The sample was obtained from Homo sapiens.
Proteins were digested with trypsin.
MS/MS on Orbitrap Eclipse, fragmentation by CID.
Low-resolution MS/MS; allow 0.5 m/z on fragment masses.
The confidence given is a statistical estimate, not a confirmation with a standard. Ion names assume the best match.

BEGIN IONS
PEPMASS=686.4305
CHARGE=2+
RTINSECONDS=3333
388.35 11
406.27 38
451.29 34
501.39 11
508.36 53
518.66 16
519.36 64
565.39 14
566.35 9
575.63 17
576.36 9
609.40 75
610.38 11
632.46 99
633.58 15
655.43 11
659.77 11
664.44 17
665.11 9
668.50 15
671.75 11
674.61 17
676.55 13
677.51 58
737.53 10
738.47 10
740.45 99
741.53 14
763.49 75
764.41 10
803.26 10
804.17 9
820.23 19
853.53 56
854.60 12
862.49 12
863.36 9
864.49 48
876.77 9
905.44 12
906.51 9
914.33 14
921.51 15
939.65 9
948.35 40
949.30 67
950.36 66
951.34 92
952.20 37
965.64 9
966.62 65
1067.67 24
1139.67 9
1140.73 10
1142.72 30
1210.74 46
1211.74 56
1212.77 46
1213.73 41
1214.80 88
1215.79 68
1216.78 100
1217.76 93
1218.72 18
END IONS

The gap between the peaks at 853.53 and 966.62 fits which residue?
The separation is 113.09, consistent with leucine or isoleucine (L/I) at residue mass 113.08.

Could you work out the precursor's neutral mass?
Take the m/z, subtract 1.00728, multiply what remains by 2, and you get 1370.846 Da.

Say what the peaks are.
740.45: y_4
632.46: b_3
609.40: y_3
763.49: b_4
966.62: y_6
519.36: b_2
677.51: parent-H2O^2
853.53: y_5
508.36: y_2
864.49: b_5
406.27: b_1
451.29: y_1
921.51: b_6
633.58: b_3 13C
741.53: y_4 13C
854.60: y_5 13C
501.39: b_2-H2O
610.38: y_3 13C
764.41: b_4 13C

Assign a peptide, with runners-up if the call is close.
- [+304.2071]-TLLMTGK[+304.2071] - probable

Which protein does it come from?
Rod cGMP-specific 3',5'-cyclic phosphodiesterase subunit beta (PDE6B, P35913), residues 571 to 577; number of other genes with the same peptide: 1.